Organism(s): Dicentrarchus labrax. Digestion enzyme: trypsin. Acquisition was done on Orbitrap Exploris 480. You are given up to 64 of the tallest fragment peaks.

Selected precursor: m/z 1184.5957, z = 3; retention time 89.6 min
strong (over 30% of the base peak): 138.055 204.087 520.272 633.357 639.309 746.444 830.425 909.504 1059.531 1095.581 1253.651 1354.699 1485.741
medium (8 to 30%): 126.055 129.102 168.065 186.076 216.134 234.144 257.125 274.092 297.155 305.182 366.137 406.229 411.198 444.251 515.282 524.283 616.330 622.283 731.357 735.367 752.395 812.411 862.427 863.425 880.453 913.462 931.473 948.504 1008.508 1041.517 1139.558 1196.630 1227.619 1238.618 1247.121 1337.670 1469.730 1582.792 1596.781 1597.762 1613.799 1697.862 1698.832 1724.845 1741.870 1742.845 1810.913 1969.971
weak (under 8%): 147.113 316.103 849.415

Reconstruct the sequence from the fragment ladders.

Precursor record: m/z 1184.5957 | charge 3+ | neutral mass 3550.765 Da.

The y series goes from the C-terminus, and its starting value is water plus a proton (19.018):
y1 147.113: +128.095 = K
y2 234.144: +87.031 = S
y3 305.182: +71.038 = A
y4 406.229: +101.047 = T
y5 520.272: +114.043 = N
y6 633.357: +113.085 = L/I
y7 746.444: +113.087 = L/I
y8 909.504: +163.060 = Y
y9 1095.581: +186.077 = W
y10 1196.630: +101.049 = T
y11 1253.651: +57.021 = G
y12 1354.699: +101.048 = T
y13 1485.741: +131.042 = M
y14 1613.799: +128.058 = Q
y15 1741.870: +128.071 = Q
y17 1969.971: +228.101 = maybe D + L/I, or E + V, or M + P, or N + N; order not shown
From the last y ion to the intact peptide (MH+): 1581.80 = an unassigned stretch

The b series is read from the N-terminus and starts from a proton (1.007):
b2 216.134: +215.127 = maybe K + S; order not shown
b ion 515.282: +299.148 = maybe L/I + W; order not shown
b ion 616.330: +101.048 = T
b ion 731.357: +115.027 = D
b ion 830.425: +99.068 = V
b ion 931.473: +101.048 = T
b ion 1059.531: +128.058 = Q
b ion 1227.619: +168.088 = maybe A + P; order not shown
b ion 1469.730: +242.111 = maybe E + L/I, or N + Q; order not shown
b ion 1810.913: +341.183 = an unassigned stretch

Given the precursor mass, the b ion at 1469.730 and the y ion at 1969.971 break bonds that are 113.08 apart: L/I

Result: {215.127}{299.148}TDVTQ{168.088}{242.111}L{228.101}QQMTGTWYLLNTASK, incomplete where a mass is shown. Leu and Ile weigh the same, so both are written L.

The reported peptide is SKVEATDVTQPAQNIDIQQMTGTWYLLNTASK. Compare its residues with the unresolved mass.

The gap of 215.127 is SK, calculated 215.127.
The gap of 299.148 is VEA, calculated 299.148.
The gap of 168.088 is PA, calculated 168.090.
The gap of 242.111 is QN, calculated 242.102.
The gap of 228.101 is DI, calculated 228.111.
Its calculated mass is 3550.761 Da, and the precursor gives 3550.765.

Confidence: near certain, 99%
Fragment assignments: {"147.113": "y1+", "234.144": "y2+", "305.182": "y3+", "406.229": "y4+", "520.272": "y5+", "633.357": "y6+", "746.444": "y7+", "909.504": "y8+", "1095.581": "y9+", "1196.630": "y10+", "1253.651": "y11+", "1354.699": "y12+", "1485.741": "y13+", "1613.799": "y14+", "1741.870": "y15+", "1969.971": "y17+", "1247.121": "y22++", "216.134": "b2+", "515.282": "b5+", "616.330": "b6+", "731.357": "b7+", "830.425": "b8+", "931.473": "b9+", "1059.531": "b10+", "1227.619": "b12+", "1469.730": "b14+", "735.367": "b14++", "849.415": "b16++", "1810.913": "b17+", "129.102": "y1-H2O+", "1596.781": "y14-NH3+", "1724.845": "y15-NH3+", "862.427": "y15-H2O++", "1238.618": "y22-NH3++", "812.411": "b8-H2O+", "913.462": "b9-H2O+", "1041.517": "b10-H2O+", "1139.558": "b11-NH3+", "1337.670": "b13-H2O+", "257.125": "internal-QQ", "297.155": "internal-QPA", "411.198": "internal-PAQN", "524.283": "internal-PAQNI", "639.309": "internal-PAQNID"}